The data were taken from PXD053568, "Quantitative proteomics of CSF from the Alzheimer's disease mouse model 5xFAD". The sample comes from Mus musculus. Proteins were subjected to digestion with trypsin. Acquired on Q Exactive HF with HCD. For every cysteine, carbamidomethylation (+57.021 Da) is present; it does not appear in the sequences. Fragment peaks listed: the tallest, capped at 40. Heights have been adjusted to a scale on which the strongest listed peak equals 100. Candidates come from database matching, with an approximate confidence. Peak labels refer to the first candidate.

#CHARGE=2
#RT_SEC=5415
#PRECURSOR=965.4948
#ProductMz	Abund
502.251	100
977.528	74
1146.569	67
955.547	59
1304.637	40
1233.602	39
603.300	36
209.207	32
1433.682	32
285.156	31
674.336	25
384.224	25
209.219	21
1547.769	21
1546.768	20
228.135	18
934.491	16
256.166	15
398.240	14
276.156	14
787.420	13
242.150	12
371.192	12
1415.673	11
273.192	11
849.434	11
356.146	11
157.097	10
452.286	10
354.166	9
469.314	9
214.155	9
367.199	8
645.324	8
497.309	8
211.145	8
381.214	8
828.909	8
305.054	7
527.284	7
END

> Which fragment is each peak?
ion	m/z
y(2) +EK	276.16
y(4) +PE	502.25
y(5) +T	603.30
y(6) +A	674.34
y(7) +L	787.42
y(8) +F	934.49
y(10) +PD	1146.57
y(11) +S	1233.60
y(12) +A	1304.64
y(13) +E	1433.68
y(14) +L	1546.77
b(2) +VG	157.10
b(3) +V	256.17
b(4) +Q	384.22
b(5) +L	497.31
y(13)-18	1415.67
y(15)-18^2+	828.91
b(4)-17	367.20
a(5)	469.31
int. QL-28	214.16
int. VQ	228.14
int. QL	242.15
int. GVQ	285.16
int. PEE	356.15
int. QLE	371.19
int. GVQL	398.24
int. PDFLAT	645.32
y(14) isotope	1547.77

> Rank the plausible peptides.
VGVQLEASPDFLATPEEK (99%)